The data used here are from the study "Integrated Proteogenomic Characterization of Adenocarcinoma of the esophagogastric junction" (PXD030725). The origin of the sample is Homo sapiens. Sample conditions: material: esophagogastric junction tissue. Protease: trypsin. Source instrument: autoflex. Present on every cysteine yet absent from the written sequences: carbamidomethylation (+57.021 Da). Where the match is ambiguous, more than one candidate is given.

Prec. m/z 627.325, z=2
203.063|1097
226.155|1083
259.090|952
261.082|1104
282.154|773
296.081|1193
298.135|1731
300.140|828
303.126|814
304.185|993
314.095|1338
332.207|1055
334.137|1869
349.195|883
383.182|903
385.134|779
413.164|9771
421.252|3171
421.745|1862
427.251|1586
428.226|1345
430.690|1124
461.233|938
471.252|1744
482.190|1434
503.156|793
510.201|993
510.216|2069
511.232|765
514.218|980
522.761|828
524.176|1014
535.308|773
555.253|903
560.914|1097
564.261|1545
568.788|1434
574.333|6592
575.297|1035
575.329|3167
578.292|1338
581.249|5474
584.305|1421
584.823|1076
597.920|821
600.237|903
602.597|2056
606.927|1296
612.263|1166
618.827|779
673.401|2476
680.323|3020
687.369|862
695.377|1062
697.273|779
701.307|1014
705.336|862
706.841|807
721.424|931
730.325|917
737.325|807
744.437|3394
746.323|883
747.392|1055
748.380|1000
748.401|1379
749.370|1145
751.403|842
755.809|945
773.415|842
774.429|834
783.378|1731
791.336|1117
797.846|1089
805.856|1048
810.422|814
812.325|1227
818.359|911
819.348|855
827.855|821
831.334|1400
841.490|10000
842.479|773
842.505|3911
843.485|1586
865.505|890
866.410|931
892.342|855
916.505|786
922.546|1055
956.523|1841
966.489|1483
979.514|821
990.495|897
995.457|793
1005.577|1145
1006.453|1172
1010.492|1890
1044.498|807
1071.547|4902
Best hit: (+26)-VGDDPAVWQLK, high
Modified residues: an acetaldehyde adduct on the N-terminus
Calculated monoisotopic mass: 1252.6452 Da
Matched intensity: 38%
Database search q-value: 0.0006
From protein: Talin-1 (TLN1, Q9Y490)
Location: 2105-2115
Precursor neutral mass: 1252.635 Da
Assigned peaks: 574.33 -> y4; 673.40 -> y5; 744.44 -> y6; 841.49 -> y7; 421.25 -> y7++; 956.52 -> y8; 1071.55 -> y9; 298.14 -> b3; 413.16 -> b4; 510.22 -> b5; 581.25 -> b6; 680.32 -> b7; 866.41 -> b8; 618.83 -> precursor-NH3++; 385.13 -> internal GDDP; 428.23 -> internal WQL